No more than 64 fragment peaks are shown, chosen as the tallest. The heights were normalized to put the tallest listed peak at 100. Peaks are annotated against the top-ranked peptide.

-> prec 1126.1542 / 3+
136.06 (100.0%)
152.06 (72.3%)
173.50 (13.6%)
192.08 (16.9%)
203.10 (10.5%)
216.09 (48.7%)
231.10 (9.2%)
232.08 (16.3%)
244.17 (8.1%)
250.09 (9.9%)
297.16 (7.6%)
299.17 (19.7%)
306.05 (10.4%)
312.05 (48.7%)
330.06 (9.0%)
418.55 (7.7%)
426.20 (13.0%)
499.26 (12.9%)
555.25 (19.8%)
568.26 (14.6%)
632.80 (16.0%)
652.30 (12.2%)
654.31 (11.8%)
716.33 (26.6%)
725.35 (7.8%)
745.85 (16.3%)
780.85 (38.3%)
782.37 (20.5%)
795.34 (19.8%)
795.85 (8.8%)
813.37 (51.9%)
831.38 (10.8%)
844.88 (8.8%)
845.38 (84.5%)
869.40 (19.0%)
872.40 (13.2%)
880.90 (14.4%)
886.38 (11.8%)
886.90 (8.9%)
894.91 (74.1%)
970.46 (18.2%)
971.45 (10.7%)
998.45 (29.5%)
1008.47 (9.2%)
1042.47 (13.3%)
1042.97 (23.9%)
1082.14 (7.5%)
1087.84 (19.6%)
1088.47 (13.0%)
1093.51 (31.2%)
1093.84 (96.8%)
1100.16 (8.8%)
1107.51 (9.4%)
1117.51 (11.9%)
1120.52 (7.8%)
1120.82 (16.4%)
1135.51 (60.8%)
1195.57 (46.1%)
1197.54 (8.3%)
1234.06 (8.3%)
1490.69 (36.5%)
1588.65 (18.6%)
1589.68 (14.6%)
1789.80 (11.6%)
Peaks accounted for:
* 299.17 = y2 +NR[+10.0083]
* 499.26 = y4 +AE
* 725.35 = y6 +PE
* 782.37 = y7 +G
* 869.40 = y8 +S
* 970.46 = y9 +T
* 1195.57 = y11 +PQ
* 1588.65 = y14 +PES[+79.9663]
* 813.37 = b7
* 998.45 = b9 +GQ
* 1135.51 = b10 +H
* 568.26 = b10++
* 652.30 = b12++ +PA
* 716.33 = b13++ +Q
* 780.85 = b14++ +E
* 845.38 = b15++ +E
* 894.91 = b16++ +V
* 426.20 = y8-H2O++
* 632.80 = y12-H3PO4++
* 1490.69 = y14-H3PO4
* 745.85 = y14-H3PO4++
* 1117.51 = b10-H2O
* 1042.47 = b19-H3PO4++
* 1107.51 = a10
* 1093.51 = prec-H3PO4+++
* 297.16 = internal PAQ
* 555.25 = internal PAQEE
* 654.31 = internal PAQEEV
* 971.45 = y9 iso1
* 1042.97 = b19-H3PO4++ iso1
* 1093.84 = prec-H3PO4+++ iso1
* 1589.68 = y14 iso1
Best match: R[+10.0083]SSEEVDGQHPAQEEVPES[+79.9663]PQTSGPEAENR[+10.0083]
Confidence: secure
From protein: CapZ-interacting protein (RCSD1, Q6JBY9) | Protein positions: 266-295 | Neutral mass: 3375.441 Da | Residues whose order the peaks leave open: R1-D7, G8-Q9, P11-A12, P17-S19, P20-Q21, P25-E26, A27-E28, N29-R30

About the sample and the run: Species: Homo sapiens. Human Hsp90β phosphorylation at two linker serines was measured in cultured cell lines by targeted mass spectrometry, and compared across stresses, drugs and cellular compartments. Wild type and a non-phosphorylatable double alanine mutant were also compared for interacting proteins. The spectra were recorded on Orbitrap Fusion.